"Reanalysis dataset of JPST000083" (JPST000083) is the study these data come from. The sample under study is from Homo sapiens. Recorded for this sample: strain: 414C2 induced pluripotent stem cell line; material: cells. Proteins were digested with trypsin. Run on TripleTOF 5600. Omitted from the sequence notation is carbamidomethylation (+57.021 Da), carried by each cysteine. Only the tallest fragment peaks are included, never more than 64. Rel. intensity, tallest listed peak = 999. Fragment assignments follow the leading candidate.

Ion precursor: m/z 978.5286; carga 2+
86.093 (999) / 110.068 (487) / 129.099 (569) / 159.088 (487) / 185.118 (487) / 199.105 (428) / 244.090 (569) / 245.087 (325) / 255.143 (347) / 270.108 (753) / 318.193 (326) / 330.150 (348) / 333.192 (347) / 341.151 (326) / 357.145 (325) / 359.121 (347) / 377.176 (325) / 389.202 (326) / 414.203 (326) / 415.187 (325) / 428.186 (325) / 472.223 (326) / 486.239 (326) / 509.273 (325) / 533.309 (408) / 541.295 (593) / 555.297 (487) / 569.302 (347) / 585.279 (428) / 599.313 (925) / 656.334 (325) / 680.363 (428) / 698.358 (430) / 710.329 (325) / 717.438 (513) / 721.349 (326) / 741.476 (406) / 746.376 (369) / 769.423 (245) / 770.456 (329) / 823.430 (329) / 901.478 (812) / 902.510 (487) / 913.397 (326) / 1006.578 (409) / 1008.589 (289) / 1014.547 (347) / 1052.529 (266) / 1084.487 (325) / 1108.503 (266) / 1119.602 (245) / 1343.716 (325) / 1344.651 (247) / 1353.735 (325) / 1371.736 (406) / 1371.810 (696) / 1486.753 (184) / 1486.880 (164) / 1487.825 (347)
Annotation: 717.438: y6+; 585.279: b5+; 533.309: y4+; 1371.736: y12+; 333.192: y2+; 721.349: b7-H2O+; 1353.735: y12-H2O+; 1486.753: y13+
Proposed sequence: LINEDPGSWLNAISIWK, probability 90%
Molecular formula: C91H138N22O26 | Calculated monoisotopic mass: 1955.0153 Da | Cleavages seen: 5 of 16 | Protein: U6 snRNA (guanine-N(2))-methyltransferase THUMPD2 (THUMPD2, Q9BTF0) | Taxon: Homo sapiens | Precursor neutral mass: 1955.043 Da | Residues the ladder does not order: L1-E4, P6-N11, A12-I13, S14-I15, W16-K17